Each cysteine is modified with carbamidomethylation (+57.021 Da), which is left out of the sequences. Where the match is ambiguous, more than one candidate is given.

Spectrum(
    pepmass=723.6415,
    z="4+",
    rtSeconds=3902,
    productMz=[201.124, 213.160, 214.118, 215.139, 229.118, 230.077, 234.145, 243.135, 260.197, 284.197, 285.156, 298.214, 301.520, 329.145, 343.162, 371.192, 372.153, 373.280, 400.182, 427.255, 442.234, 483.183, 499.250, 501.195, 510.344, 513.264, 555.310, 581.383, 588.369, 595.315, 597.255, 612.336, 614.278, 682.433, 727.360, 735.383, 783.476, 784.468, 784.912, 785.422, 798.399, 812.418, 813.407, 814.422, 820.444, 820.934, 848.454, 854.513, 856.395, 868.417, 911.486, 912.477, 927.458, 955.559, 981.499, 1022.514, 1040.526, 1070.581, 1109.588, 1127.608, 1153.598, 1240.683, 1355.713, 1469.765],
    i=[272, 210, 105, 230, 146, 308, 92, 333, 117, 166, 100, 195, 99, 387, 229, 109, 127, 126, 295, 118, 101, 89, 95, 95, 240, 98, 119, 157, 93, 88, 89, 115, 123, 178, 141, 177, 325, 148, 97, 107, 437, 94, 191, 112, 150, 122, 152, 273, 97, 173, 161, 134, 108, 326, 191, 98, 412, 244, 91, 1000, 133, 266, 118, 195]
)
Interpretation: ALLEQGADIEIVAVNDLGDTATTAHLLK (0.99)
Modified residues: none | Monoisotopic mass: 2890.5288 Da | Precursor mass error: +2.8 ppm | Bond coverage: 23 of 27 | Protein match: Type I glyceraldehyde-3-phosphate dehydrogenase (gap, A0ABY6I3E6) | Species: Streptomyces peucetius
Assignments:
mz,ion
201.124,int. DI-CO
213.160,int. IV
214.118,int. VN
215.139,int. LE-CO
229.118,int. DI
230.077,int. ND
243.135,int. LE
260.197,y2
284.197,int. IVA
285.156,int. AVN
298.214,b3
329.145,int. VND
343.162,int. NDL
371.192,int. LEQ
372.153,int. QGAD
373.280,y3
400.182,int. AVND
427.255,b4
510.344,y4
555.310,b5
581.383,y5
595.315,b6-NH3
612.336,b6
682.433,y6
735.383,y14²⁺
783.476,y7
784.912,y15²⁺
798.399,b8
820.444,y16²⁺
854.513,y8
911.486,b9
955.559,y9
1022.514,b10-H2O
1040.526,b10
1070.581,y10
1109.588,y11-H2O
1127.608,y11
1153.598,b11
1240.683,y12
1355.713,y13
1469.765,y14

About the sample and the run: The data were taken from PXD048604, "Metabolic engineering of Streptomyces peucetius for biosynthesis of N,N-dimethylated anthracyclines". Organism(s): Streptomyces peucetius subsp. caesius. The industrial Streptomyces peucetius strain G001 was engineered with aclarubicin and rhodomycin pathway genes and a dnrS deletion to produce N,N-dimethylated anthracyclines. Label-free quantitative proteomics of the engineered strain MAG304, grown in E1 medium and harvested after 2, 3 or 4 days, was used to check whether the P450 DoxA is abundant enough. Proteins were digested with trypsin. The spectra come from Q Exactive HF, and fragmentation was by HCD.